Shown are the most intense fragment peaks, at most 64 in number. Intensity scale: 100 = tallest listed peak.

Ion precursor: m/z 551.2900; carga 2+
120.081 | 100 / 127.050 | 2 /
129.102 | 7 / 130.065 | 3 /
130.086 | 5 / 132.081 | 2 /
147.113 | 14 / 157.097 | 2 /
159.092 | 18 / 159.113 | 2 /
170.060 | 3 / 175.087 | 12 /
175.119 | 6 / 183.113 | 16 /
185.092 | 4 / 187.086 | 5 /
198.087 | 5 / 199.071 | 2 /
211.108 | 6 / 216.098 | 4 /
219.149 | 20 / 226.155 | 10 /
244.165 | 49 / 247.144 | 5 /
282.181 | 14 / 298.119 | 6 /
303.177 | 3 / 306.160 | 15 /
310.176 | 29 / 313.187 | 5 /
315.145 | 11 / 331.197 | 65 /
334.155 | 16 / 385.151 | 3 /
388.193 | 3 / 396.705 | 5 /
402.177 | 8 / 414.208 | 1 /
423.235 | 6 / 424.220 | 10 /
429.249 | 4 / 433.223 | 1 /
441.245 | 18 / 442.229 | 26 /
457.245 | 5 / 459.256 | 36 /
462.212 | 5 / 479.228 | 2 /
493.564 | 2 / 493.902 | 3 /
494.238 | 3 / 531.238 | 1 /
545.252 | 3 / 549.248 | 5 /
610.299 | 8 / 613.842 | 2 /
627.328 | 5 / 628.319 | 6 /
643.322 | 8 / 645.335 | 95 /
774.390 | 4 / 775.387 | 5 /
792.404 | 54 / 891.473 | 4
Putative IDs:
1. [Gln->pyro-Glu]-QVVFWQSPK (prob. 0.99)
Modified residues: cyclisation to pyroglutamate on the N-terminus | Calculated mass: 1100.5655 Da | Mass error: -0.0 ppm | Bond coverage: 7 of 8 | Neutral mass: 1100.565 Da | Order not fixed by the main ion series: Q1-V2
Peak assignments: imm(F) 120.081; y1-H2O 129.102; y1-NH3 130.086; y1 147.113; int(SP-CO) 157.097; imm(W) 159.092; a2 183.113; int(SP) 185.092; int(QS-H2O) 198.087; b2 211.108; int(QS) 216.098; int(VF-CO) 219.149; y2-H2O 226.155; y2 244.165; int(VF) 247.144; a3 282.181; int(FW-CO) 306.160; b3 310.176; y3-H2O 313.187; int(WQ) 315.145; y3 331.197; int(FW) 334.155; y6-NH3++ 388.193; y6++ 396.705; int(WQS) 402.177; a4 429.249; int(VFW) 433.223; y4-H2O 441.245; y4-NH3 442.229; b4 457.245; y4 459.256; int(FWQ) 462.212; int(FWQS) 549.248; y5-H2O 627.328; b5 643.322; y5 645.335; y6-H2O 774.390; y6 792.404; y7 891.473

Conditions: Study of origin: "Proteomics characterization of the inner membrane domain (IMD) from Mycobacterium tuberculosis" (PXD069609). Sample: Mycobacterium tuberculosis TBR27. The peptides come from proteins digested with trypsin. Note that the instrument was Q Exactive.